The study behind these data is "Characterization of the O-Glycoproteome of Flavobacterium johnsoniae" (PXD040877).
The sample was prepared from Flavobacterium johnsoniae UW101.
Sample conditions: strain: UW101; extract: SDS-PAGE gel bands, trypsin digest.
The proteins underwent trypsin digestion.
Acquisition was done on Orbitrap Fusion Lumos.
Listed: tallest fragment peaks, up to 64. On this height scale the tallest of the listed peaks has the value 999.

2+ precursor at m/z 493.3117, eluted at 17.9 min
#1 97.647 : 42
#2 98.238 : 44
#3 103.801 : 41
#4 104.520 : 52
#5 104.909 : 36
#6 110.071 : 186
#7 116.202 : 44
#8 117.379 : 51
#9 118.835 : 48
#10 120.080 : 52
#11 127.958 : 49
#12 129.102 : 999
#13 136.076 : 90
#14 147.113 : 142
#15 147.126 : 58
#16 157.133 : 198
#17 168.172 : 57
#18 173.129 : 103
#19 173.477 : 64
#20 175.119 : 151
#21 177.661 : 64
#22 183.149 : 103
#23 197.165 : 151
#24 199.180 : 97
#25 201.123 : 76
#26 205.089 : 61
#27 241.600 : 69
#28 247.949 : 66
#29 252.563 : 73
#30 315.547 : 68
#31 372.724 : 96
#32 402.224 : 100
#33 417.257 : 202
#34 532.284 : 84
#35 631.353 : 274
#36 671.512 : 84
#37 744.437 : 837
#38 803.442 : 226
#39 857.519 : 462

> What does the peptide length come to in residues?
8 residues in total.

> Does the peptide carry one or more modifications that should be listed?
No, nothing to report.

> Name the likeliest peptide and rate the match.
1) KIIVDNKR - 0.99

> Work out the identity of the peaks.
y1 175.119, y6++ 372.724, y3 417.257, y4 532.284, y5 631.353, y6 744.437, y7 857.519